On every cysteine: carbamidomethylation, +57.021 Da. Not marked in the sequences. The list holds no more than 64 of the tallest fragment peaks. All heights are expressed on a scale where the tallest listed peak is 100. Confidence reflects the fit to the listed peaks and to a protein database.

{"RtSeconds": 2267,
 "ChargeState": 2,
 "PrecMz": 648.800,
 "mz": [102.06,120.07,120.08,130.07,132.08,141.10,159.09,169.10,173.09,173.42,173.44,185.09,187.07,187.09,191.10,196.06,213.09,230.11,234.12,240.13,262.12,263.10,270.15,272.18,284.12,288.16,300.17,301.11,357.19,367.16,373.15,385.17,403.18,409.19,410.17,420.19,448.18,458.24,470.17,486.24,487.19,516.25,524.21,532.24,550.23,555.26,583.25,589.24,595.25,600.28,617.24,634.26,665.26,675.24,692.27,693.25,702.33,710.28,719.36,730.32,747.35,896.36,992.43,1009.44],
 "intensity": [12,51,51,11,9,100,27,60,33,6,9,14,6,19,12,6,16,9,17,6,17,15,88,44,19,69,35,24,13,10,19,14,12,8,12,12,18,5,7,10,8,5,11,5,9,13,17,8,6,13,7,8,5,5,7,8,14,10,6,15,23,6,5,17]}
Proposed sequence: LWGENFFDPAT
Confidence in the match: high
Elemental formula: C62H81N13O18; Calculated monoisotopic mass: 1295.5823 Da; Share of listed intensity explained: 80%; Cleavages seen: 9 of 10; From protein: Elongation factor 2 (LOS1, Q9ASR1); Residues: 244-254; Organism: Arabidopsis thaliana; Termini: one end was not made by the enzyme
Fragment matches:
| m/z | ion |
|---|---|
| 102.06 | y1-H2O |
| 120.07 | y1 |
| 120.08 | imm F |
| 141.10 | int PA-CO |
| 159.09 | imm W |
| 169.10 | int PA |
| 173.09 | y2-H2O |
| 185.09 | int DP-CO |
| 187.07 | int GE |
| 191.10 | y2 |
| 213.09 | int DP |
| 234.12 | int NF-CO |
| 262.12 | int NF |
| 263.10 | int FD |
| 270.15 | y3-H2O |
| 272.18 | a2 |
| 284.12 | int DPA |
| 288.16 | y3 |
| 300.17 | b2 |
| 301.11 | int GEN |
| 357.19 | b3 |
| 373.15 | int WGE |
| 385.17 | y4-H2O |
| 403.18 | y4 |
| 409.19 | int NFF |
| 410.17 | int FFD |
| 448.18 | int GENF |
| 458.24 | a4 |
| 486.24 | b4 |
| 524.21 | int NFFD |
| 532.24 | y5-H2O |
| 583.25 | b5-NH3 |
| 600.28 | b5 |
| 730.32 | b6-NH3 |
| 747.35 | b6 |
| 1009.44 | b8 |

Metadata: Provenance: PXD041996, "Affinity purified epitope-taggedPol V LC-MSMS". This one is from Arabidopsis thaliana. Anti-FLAG affinity purification of Pol V from T87 cells, anion exchange, filter-aided urea/IAA processing, trypsin digestion; C18 nanoLC 60 min gradient, Q Exactive data-dependent top 10 HCD. Sample details: strain: T87 cell line; material: cultured cells; genotype: stably expressing 3xFLAG-10xHis-NRPE1 and GFP; extract: anti-FLAG affinity purified Pol V complex; medium: JPL3 medium. Protein cleavage by trypsin. Data were collected with HCD fragmentation on Q Exactive.